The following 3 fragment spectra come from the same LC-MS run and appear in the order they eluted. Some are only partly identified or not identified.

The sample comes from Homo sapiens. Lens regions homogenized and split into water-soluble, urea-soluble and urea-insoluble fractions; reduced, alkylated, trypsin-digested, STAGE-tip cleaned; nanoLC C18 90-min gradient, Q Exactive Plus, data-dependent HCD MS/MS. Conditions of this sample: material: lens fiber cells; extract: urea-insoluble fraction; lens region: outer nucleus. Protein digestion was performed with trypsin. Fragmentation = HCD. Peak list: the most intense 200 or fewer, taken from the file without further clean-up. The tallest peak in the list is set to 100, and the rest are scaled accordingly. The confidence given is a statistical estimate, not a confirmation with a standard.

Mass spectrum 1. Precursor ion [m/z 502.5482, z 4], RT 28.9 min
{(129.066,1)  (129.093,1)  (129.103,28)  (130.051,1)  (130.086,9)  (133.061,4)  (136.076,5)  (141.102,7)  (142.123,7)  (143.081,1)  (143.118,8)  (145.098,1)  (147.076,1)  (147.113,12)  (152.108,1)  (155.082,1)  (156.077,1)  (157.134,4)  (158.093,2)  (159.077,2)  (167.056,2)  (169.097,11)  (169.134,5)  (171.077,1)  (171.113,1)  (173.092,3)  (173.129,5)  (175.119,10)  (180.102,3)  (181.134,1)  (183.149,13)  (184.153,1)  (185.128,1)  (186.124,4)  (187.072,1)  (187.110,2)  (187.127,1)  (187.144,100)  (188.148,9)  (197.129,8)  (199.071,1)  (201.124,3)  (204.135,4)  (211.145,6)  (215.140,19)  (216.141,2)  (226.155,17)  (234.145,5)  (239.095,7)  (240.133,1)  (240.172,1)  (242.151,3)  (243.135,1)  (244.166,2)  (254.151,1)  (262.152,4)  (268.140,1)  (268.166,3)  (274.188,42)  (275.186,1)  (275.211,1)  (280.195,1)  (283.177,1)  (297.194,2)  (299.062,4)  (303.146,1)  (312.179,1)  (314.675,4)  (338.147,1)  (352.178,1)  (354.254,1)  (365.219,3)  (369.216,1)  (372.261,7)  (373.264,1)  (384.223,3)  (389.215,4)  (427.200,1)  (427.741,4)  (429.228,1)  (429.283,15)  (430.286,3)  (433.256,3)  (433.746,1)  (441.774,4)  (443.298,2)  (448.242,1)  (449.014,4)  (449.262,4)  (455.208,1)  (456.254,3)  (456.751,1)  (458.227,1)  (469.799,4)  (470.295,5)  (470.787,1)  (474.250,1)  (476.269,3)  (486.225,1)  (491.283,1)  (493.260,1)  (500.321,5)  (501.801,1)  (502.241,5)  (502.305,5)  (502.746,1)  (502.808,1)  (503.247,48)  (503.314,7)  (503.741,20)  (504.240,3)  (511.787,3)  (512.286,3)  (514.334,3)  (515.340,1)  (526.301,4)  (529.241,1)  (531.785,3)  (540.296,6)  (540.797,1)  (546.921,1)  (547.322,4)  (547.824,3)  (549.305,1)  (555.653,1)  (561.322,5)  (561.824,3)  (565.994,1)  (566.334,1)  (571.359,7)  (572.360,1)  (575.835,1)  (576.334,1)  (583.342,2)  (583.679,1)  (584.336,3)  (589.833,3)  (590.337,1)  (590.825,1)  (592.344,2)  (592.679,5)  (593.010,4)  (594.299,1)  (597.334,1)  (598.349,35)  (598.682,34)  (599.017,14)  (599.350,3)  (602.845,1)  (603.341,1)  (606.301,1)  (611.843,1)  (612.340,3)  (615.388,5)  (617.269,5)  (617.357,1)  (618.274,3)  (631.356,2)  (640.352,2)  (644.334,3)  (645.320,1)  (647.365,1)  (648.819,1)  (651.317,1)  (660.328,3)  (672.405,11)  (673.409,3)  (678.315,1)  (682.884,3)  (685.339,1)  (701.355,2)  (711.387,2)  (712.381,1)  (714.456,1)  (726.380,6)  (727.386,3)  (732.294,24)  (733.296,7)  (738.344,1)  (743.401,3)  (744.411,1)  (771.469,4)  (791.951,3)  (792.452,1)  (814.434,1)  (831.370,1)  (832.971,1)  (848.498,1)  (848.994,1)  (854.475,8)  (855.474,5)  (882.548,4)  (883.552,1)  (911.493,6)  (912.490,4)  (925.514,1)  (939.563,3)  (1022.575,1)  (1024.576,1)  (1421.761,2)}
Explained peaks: 147.113 (y1 +K); 429.283 (y3 +PK[Carbamidomethyl]); 500.321 (y4 +A); 571.359 (y5 +A); 672.405 (y6 +T); 771.469 (y7 +V); 939.563 (y9 +PA); 791.951 (y14²⁺); 848.498 (y15²⁺ +I); 565.994 (y15³⁺); 598.349 (y16³⁺ +P); 449.014 (y16⁴⁺); 215.140 (b2 +TI); 129.103 (y1-H2O); 130.086 (y1-NH3); 242.151 (y4-NH3²⁺); 197.129 (b2-H2O); 187.144 (a2); 240.133 (internal-AAP); 268.166 (internal-PAV); 297.194 (internal-KPA); 369.216 (internal-PAVT); 597.334 (internal-PITRE); 726.380 (internal-PITREE); 188.148 (a2 iso1); 216.141 (b2 iso1); 430.286 (y3 iso1); 449.262 (y16⁴⁺ iso1); 572.360 (y5 iso1); 598.682 (y16³⁺ iso1); 599.017 (y16³⁺ iso2); 599.350 (y16³⁺ iso3); 673.409 (y6 iso1); 727.386 (internal-PITREE iso1); 792.452 (y14²⁺ iso1); 848.994 (y15²⁺ iso1)
Candidates, best first:
* TIPITREEKPAVTAAPK[Carbamidomethyl]K [leaning]

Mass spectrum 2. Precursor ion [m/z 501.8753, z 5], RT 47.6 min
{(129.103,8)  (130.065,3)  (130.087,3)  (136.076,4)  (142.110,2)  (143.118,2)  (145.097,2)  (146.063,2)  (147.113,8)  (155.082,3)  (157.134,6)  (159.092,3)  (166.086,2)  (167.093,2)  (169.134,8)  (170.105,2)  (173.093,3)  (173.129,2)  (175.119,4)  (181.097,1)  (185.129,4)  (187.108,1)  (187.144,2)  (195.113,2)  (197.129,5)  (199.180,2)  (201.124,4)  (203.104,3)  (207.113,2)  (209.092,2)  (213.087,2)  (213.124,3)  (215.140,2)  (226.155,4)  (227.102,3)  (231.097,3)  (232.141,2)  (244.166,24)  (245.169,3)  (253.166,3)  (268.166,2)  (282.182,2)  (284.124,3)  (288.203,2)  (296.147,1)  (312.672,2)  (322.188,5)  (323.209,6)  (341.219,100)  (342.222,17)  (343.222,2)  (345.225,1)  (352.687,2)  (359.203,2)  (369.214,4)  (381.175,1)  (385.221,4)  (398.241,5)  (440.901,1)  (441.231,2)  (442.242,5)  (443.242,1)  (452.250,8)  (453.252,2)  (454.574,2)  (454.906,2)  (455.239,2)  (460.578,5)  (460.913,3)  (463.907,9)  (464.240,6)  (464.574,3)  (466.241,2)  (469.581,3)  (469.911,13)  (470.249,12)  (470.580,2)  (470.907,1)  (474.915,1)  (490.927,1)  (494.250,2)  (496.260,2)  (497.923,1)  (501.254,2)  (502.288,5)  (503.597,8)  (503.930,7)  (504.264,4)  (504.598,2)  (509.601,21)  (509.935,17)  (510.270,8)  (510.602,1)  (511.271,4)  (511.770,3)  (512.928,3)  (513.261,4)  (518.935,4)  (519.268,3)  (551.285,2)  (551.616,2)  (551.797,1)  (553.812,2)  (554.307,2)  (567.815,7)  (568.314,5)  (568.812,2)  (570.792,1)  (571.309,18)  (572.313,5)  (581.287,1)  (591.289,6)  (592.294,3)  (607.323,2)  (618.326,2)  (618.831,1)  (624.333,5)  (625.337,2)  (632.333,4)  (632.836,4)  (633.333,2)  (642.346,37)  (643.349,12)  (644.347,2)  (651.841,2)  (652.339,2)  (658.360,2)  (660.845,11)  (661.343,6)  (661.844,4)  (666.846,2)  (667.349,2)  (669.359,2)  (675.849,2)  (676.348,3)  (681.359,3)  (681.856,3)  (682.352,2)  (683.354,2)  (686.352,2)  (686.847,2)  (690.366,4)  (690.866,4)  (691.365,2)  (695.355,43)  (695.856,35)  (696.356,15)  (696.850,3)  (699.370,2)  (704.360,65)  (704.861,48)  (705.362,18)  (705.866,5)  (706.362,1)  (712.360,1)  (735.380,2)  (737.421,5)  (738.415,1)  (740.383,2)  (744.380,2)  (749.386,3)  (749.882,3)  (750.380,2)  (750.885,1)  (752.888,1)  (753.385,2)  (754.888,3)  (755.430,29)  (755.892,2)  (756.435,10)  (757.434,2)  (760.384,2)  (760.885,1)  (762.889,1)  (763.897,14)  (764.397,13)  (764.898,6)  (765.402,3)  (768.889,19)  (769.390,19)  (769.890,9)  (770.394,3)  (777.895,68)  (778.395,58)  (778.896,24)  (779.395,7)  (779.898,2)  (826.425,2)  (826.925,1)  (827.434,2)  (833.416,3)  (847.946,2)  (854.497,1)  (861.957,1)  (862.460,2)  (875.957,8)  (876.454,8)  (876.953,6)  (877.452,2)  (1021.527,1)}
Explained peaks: 147.113 (y1 +K); 244.166 (y2 +P); 341.219 (y3 +P); 571.309 (y5 +TE); 642.346 (y6 +A); 755.430 (y7 +L); 854.497 (y8 +V); 385.221 (b3 +LRD); 1021.527 (b7); 567.815 (b8²⁺ +L); 632.333 (b9²⁺ +E); 660.845 (b10²⁺ +G); 440.901 (b10³⁺); 704.360 (b11²⁺ +S); 469.911 (b11³⁺); 777.895 (b12²⁺ +F); 518.935 (b12³⁺); 826.425 (b13²⁺ +P); 551.285 (b13³⁺); 875.957 (b14²⁺ +V); 129.103 (y1-H2O); 130.087 (y1-NH3); 226.155 (y2-H2O); 323.209 (y3-H2O); 452.250 (y4-H2O); 624.333 (y6-H2O); 312.672 (y6-H2O²⁺); 737.421 (y7-H2O); 369.214 (y7-H2O²⁺); 253.166 (b2-NH3); 651.841 (b10-H2O²⁺); 695.355 (b11-H2O²⁺); 768.889 (b12-H2O²⁺); 769.390 (b12-NH3²⁺); 145.097 (internal-AT-CO); 155.082 (internal-AT-H2O); 157.134 (internal-LA-CO); 169.134 (internal-PV-CO); 173.093 (internal-AT); 185.129 (internal-LA); 195.113 (internal-PP); 197.129 (internal-PV); 203.104 (internal-TE-CO); 209.092 (internal-EP-H2O); 213.087 (internal-TE-H2O); 227.102 (internal-EP); 231.097 (internal-TE); 159.092 (Imm-W); 245.169 (y2 iso1); 342.222 (y3 iso1); 343.222 (y3 iso2); 453.252 (y4-H2O iso1); 470.249 (b11³⁺ iso1); 470.580 (b11³⁺ iso2); 519.268 (b12³⁺ iso1); 551.616 (b13³⁺ iso1); 568.314 (b8²⁺ iso1); 568.812 (b8²⁺ iso2); 572.313 (y5 iso1); 625.337 (y6-H2O iso1); 632.836 (b9²⁺ iso1); 633.333 (b9²⁺ iso2); 643.349 (y6 iso1); 644.347 (y6 iso2); 652.339 (b10-H2O²⁺ iso1); 661.343 (b10²⁺ iso1); 661.844 (b10²⁺ iso2); 695.856 (b11-H2O²⁺ iso1); 696.356 (b11-H2O²⁺ iso2); 704.861 (b11²⁺ iso1); 705.362 (b11²⁺ iso2); 705.866 (b11²⁺ iso3); 756.435 (y7 iso1); 757.434 (y7 iso2); 769.890 (b12-NH3²⁺ iso1); 770.394 (b12-NH3²⁺ iso2); 778.395 (b12²⁺ iso1); 778.896 (b12²⁺ iso2); 779.395 (b12²⁺ iso3); 826.925 (b13²⁺ iso1); 827.434 (b13²⁺ iso2); 876.454 (b14²⁺ iso1); 876.953 (b14²⁺ iso2); 877.452 (b14²⁺ iso3)
Candidates, best first:
* LRDK[Carbamidomethyl]QWHLEGSFPVLATEPPK [doubtful]
* LRDKQWH[Carbamidomethyl]LEGSFPVLATEPPK [doubtful]
* LRD[Carbamidomethyl]KQWHLEGSFPVLATEPPK [doubtful]
* [Carbamidomethyl]-LRDKQWHLEGSFPVLATEPPK [doubtful]

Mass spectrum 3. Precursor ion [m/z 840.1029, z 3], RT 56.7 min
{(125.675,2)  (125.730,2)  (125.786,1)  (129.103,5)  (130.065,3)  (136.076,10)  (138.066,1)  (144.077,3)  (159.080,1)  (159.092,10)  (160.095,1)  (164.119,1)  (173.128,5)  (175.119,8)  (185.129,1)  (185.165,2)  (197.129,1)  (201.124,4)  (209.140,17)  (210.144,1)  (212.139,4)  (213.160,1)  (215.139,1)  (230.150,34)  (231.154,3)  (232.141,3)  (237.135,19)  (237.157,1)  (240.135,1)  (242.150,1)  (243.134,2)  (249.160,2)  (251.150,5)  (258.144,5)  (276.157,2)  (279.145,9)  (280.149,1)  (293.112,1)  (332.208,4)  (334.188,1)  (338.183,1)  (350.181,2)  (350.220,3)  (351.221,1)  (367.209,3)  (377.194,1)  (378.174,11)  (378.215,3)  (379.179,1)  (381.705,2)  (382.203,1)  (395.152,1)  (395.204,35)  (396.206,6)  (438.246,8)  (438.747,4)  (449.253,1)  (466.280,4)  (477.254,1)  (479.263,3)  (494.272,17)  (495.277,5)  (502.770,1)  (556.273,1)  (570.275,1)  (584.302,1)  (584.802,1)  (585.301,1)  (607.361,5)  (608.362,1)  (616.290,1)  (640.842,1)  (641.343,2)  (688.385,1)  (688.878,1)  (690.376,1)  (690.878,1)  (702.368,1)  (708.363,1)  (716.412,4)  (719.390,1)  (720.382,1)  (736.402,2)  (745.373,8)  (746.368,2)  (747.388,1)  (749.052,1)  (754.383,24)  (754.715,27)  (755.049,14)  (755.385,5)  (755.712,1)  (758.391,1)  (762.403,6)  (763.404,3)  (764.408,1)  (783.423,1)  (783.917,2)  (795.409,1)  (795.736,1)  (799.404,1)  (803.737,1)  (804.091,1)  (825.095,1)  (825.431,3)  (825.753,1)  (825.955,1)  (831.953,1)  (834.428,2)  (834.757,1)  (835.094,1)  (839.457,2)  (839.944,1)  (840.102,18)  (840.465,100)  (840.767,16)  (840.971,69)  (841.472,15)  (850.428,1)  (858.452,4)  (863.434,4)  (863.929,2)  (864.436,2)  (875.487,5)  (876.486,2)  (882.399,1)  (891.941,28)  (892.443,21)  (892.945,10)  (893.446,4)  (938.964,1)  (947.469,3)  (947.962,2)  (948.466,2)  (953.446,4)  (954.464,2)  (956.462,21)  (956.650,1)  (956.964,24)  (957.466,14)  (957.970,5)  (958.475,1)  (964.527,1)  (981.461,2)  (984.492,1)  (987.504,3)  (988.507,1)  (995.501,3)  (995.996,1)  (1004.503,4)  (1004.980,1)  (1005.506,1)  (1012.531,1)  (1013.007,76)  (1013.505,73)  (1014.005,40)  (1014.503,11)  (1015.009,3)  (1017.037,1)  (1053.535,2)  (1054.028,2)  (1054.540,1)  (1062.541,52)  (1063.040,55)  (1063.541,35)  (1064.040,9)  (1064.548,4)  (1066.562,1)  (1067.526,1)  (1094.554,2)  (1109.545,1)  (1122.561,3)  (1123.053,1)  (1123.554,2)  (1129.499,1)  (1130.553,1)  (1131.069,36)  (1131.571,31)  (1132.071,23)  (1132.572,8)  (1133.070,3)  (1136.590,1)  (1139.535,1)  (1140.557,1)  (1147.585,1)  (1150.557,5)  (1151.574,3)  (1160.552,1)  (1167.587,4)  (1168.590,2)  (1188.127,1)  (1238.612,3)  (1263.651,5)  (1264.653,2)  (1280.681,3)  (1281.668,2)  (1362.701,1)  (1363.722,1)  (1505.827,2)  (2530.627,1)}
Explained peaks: 175.119 (y1 +R); 232.141 (y2 +G); 276.157 (y4²⁺ +YR); 762.403 (y6 +PN); 381.705 (y6²⁺); 875.487 (y7 +L); 438.246 (y7²⁺); 502.770 (y8²⁺ +E); 1167.587 (y9 +Y); 584.302 (y9²⁺); 1280.681 (y10 +L); 640.842 (y10²⁺); 690.376 (y11²⁺ +V); 783.423 (y12²⁺ +W); 863.434 (y13²⁺ +C[Carbamidomethyl]); 891.941 (y14²⁺ +G); 956.462 (y15²⁺ +E); 1013.007 (y16²⁺ +L); 1062.541 (y17²⁺ +V); 1131.069 (y18²⁺ +H); 754.383 (y18³⁺); 258.144 (b2 +[Carbamidomethyl]-SL); 395.204 (b3 +H); 494.272 (b4 +V); 607.361 (b5 +L); 736.402 (b6 +E); 953.446 (b8 +GC[Carbamidomethyl]); 1139.535 (b9 +W); 570.275 (b9²⁺); 1238.612 (b10 +V); 984.492 (b16²⁺); 745.373 (y6-NH3); 858.452 (y7-NH3); 987.504 (y8-NH3); 1150.557 (y9-NH3); 1263.651 (y10-NH3); 947.469 (y15-H2O²⁺); 1004.503 (y16-NH3²⁺); 1053.535 (y17-H2O²⁺); 1122.561 (y18-NH3²⁺); 240.135 (b2-H2O); 377.194 (b3-H2O); 230.150 (a2); 367.209 (a3); 466.280 (a4); 834.428 (prec-NH3³⁺); 185.165 (internal-VL-CO); 209.140 (internal-HV-CO); 213.160 (internal-VL); 215.139 (internal-LE-CO); 237.135 (internal-HV); 243.134 (internal-LE); 251.150 (internal-LH); 293.112 (internal-YE); 350.220 (internal-LHV); 479.263 (internal-HVLE); 136.076 (Imm-Y); 159.092 (Imm-W); 160.095 (Imm-W iso1); 210.144 (internal-HV-CO iso1); 231.154 (a2 iso1); 351.221 (internal-LHV iso1); 382.203 (y6²⁺ iso1); 396.206 (b3 iso1); 438.747 (y7²⁺ iso1); 495.277 (b4 iso1); 584.802 (y9²⁺ iso1); 585.301 (y9²⁺ iso2); 608.362 (b5 iso1); 690.878 (y11²⁺ iso1); 754.715 (y18³⁺ iso1); 755.049 (y18³⁺ iso2); 755.385 (y18³⁺ iso3); 763.404 (y6 iso1); 764.408 (y6 iso2); 834.757 (prec-NH3³⁺ iso1); 835.094 (prec-NH3³⁺ iso2); 863.929 (y13²⁺ iso1); 864.436 (y13²⁺ iso2); 876.486 (y7 iso1); 892.443 (y14²⁺ iso1); 892.945 (y14²⁺ iso2); 893.446 (y14²⁺ iso3); 956.964 (y15²⁺ iso1); 957.466 (y15²⁺ iso2); 957.970 (y15²⁺ iso3); 988.507 (y8-NH3 iso1); 1013.505 (y16²⁺ iso1); 1014.005 (y16²⁺ iso2); 1014.503 (y16²⁺ iso3); 1054.028 (y17-H2O²⁺ iso1); 1063.040 (y17²⁺ iso1); 1063.541 (y17²⁺ iso2); 1064.040 (y17²⁺ iso3); 1123.053 (y18-NH3²⁺ iso1); 1131.571 (y18²⁺ iso1); 1132.071 (y18²⁺ iso2); 1132.572 (y18²⁺ iso3); 1168.590 (y9 iso1); 1264.653 (y10-NH3 iso1)
Candidates, best first:
* [Carbamidomethyl]-SLHVLEGC[Carbamidomethyl]WVLYELPNYRGR [leaning]